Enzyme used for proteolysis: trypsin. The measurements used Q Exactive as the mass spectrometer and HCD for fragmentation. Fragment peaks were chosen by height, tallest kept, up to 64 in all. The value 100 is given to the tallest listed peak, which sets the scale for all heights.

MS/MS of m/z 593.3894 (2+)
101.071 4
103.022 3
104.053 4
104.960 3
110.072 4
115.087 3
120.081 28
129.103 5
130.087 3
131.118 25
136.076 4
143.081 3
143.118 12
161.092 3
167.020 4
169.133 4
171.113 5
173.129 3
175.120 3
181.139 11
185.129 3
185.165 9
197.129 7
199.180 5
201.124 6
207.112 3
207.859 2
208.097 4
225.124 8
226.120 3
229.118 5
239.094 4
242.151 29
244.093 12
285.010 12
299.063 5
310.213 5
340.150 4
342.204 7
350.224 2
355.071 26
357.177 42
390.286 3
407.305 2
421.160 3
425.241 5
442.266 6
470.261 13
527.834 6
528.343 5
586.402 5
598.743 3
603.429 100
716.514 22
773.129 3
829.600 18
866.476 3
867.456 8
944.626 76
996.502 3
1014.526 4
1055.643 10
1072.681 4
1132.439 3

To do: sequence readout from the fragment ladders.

The neutral mass calculated from the precursor m/z 593.3894 and charge 2+ is 1184.764 Da.

y-ion series, C-terminus onward, starting at 19.018 (water plus a proton):
y1 181.139: +162.121 = R(+6.02)
y3 407.305: +226.166 = a mass that would fit L/I + L/I
y5 603.429: +196.124 = maybe P + V; order not shown
y6 716.514: +113.085 = L/I
y7 829.600: +113.086 = L/I
y8 944.626: +115.026 = D
y9 1072.681: +128.055 = Q
Delta (MH+ - last y): 113.09 = L/I

The b-ion series, read from the N-terminus, with a start of 1.007 (one proton):
b2 242.151: +241.144 = maybe L/I + Q; order not shown
b3 357.177: +115.026 = D
b4 470.261: +113.084 = L/I

Combined: LQDLL{196.124}{226.166}R(+6.02). These steps give only the mass of each gap. Any L could be I.

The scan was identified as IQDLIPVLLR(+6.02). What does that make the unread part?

196.124: PV, 196.121 by calculation
226.166: LL, 226.168 by calculation
The whole peptide comes to 1184.759 Da, against 1184.764 measured.

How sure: firm, 99%
Peak assignments: Q immonium at 101.071 | PV-28 internal at 169.133 | y1 at 181.139 | PV internal at 197.129 | DL-28 internal at 201.124 | b2-17 at 225.124 | DL internal at 229.118 | b2 at 242.151 | QD internal at 244.093 | IPV internal at 310.213 | b3-17 at 340.150 | DLI internal at 342.204 | b3 at 357.177 | y3 at 407.305 | a4 at 442.266 | b4 at 470.261 | y9-18(2+) at 527.834 | y5-17 at 586.402 | y5 at 603.429 | y6 at 716.514 | y7 at 829.600 | y8 at 944.626 | y9 at 1072.681